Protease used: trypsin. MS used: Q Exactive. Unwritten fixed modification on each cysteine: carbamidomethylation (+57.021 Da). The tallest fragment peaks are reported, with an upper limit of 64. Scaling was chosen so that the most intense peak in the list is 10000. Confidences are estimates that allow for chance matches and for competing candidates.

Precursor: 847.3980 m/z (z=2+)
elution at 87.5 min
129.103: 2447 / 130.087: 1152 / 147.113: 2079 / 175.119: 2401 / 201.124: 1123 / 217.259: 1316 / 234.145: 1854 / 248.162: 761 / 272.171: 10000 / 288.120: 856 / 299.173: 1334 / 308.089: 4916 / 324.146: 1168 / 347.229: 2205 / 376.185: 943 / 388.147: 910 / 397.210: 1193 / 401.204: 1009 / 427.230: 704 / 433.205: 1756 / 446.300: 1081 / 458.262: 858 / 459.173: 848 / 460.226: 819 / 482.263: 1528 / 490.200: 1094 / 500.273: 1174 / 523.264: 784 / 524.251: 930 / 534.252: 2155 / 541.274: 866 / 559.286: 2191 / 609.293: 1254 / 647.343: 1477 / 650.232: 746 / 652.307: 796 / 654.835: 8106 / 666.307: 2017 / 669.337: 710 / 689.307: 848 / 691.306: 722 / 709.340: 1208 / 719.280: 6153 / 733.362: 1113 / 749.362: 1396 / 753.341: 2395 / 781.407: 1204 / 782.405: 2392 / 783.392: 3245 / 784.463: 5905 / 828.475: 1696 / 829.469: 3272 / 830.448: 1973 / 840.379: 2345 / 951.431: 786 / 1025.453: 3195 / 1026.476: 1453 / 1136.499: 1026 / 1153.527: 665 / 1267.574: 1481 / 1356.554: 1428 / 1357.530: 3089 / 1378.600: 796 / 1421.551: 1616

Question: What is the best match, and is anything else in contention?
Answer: LGQQNQGQSSGPDYSK (prob. 90%)

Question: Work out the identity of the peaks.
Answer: y1-H2O (129.103), y1-NH3 (130.087), y1 (147.113), y2 (234.145), b3 (299.173), y3 (397.210), b4 (427.230), b5-H2O (523.264), b5-NH3 (524.251), b5 (541.274), y5 (609.293), b6-NH3 (652.307), y6 (666.307), b6 (669.337), y13-H2O²⁺ (689.307), b7-NH3 (709.340), y7 (753.341), y8 (840.379), y10 (1025.453), y11-NH3 (1136.499), y11 (1153.527), y12 (1267.574), y13-NH3 (1378.600)

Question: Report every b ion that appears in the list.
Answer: b3, b4, b5 and b6.

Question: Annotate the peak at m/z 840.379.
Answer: Peak m/z 840.379 -> y8: the last 8 residues (SSGPDYSK), charge 1+.